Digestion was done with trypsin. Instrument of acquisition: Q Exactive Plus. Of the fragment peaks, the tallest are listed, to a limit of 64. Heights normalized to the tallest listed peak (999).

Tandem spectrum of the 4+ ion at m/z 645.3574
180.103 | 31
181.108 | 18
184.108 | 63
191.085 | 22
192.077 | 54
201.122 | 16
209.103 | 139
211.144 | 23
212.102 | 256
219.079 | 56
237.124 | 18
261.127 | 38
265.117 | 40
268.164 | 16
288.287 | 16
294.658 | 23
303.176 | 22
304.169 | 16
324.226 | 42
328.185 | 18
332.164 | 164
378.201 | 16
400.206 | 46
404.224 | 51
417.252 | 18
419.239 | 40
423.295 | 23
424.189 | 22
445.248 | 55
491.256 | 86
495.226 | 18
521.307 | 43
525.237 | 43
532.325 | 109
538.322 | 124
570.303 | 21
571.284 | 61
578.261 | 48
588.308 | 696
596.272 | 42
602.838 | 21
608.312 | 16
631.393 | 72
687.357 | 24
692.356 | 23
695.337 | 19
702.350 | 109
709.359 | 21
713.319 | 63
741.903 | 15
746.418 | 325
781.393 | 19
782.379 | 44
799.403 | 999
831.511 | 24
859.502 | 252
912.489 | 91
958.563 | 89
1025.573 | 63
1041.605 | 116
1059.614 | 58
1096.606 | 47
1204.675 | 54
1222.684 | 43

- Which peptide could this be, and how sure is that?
  - AHPLLVDIVTYLM(+15.99)ALIPNPSTQR [99%]

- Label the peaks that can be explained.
  303.176: y2; 404.224: y3; 491.256: y4; 588.308: y5; 294.658: y5^2; 702.350: y6; 799.403: y7; 400.206: y7^2; 912.489: y8; 1025.573: y9; 1096.606: y10; 209.103: b2; 419.239: b4; 532.325: b5; 631.393: b6; 746.418: b7; 859.502: b8; 958.563: b9; 1059.614: b10; 1222.684: b11; 741.903: b13^2; 237.124: y4-18^2; 570.303: y5-18; 571.284: y5-17; 781.393: y7-18; 782.379: y7-17; 1041.605: b10-18; 521.307: b10-18^2; 1204.675: b11-18; 602.838: b11-18^2; 181.108: a2; 831.511: a8; 184.108: internal PN-28; 191.085: internal M(+15.99)A-28; 201.122: internal VT; 211.144: internal PL; 212.102: internal PN; 219.079: internal M(+15.99)A; 261.127: internal LM(+15.99); 265.117: internal TY; 324.226: internal PLL; 328.185: internal LVD; 332.164: internal LM(+15.99)A; 378.201: internal TYL; 423.295: internal PLLV; 424.189: internal YLM(+15.99); 445.248: internal LM(+15.99)AL; 495.226: internal YLM(+15.99)A; 525.237: internal TYLM(+15.99); 538.322: internal PLLVD

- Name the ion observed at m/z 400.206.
  The identity of the m/z 400.206 peak is y7^2: the last 7 residues (PNPSTQR), charge 2+.